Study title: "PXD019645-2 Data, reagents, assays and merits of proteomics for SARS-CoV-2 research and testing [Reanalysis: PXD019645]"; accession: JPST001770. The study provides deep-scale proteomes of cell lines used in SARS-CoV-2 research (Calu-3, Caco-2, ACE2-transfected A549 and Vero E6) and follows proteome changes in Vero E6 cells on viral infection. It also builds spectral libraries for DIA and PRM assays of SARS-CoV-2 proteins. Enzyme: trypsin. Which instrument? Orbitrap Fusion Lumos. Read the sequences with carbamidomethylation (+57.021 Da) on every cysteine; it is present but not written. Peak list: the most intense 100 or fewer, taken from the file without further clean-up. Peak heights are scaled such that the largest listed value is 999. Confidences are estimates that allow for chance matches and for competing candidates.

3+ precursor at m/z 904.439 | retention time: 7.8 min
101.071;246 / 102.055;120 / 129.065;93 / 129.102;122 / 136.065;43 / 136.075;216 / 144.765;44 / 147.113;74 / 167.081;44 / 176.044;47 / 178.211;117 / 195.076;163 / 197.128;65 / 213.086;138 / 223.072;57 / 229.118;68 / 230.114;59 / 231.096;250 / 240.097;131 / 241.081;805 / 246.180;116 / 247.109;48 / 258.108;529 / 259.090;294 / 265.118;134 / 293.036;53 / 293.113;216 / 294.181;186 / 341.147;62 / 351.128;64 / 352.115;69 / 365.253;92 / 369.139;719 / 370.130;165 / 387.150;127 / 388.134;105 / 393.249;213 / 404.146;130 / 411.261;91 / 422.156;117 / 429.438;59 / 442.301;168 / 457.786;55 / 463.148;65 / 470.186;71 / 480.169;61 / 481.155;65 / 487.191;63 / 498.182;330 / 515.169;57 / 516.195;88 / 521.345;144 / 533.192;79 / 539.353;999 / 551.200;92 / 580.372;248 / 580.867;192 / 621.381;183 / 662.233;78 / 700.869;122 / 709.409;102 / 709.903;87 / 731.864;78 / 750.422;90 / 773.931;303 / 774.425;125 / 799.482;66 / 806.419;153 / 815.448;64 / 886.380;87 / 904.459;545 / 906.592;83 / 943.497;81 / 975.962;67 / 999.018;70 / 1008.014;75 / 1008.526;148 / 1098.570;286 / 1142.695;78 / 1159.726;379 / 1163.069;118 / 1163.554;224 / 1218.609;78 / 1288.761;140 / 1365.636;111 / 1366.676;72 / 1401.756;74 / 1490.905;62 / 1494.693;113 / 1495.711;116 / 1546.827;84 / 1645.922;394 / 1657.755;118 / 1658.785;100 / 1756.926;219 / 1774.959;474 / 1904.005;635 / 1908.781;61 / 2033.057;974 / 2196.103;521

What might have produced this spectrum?
EEQEYEEEVEEEPRPAAKPPVVK 99%

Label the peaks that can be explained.
101.07  imm. Q
102.06  a1
129.10  y1-H2O
136.08  imm. Y
147.11  y1
197.13  int(PV)
229.12  int(EV)
230.11  int(EQ-CO)
231.10  a2
240.10  int(EQ-H2O)
241.08  b2-H2O
246.18  y2
258.11  int(EQ)
259.09  b2
265.12  int(EY-CO)
293.11  int(EY)
294.18  int(PPV)
369.14  b3-H2O
370.13  b3-NH3
387.15  b3
388.13  int(EEE)
393.25  int(PPVV)
404.15  int(EYE-H2O)
422.16  int(EYE)
442.30  y4
498.18  b4-H2O
516.20  b4
539.35  y5
551.20  int(EYEE)
580.37  y11++
621.38  int(PRPAAK)
662.23  b5-NH3
709.41  y13++
773.93  y14++
774.43  y14++ isotope
943.50  y17-H2O++
1008.01  y18-H2O++
1008.53  y18-NH3++
1098.57  y19++
1142.70  y11-NH3
1159.73  y11
1163.07  y20++
1218.61  y21-NH3++
1288.76  y12
1546.83  y14
1645.92  y15
1756.93  y16-H2O
1774.96  y16
1904.01  y17
2033.06  y18
2196.10  y19

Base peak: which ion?
m/z 539.353 corresponds to y5, i.e. the last 5 residues (PPVVK), charge 1+.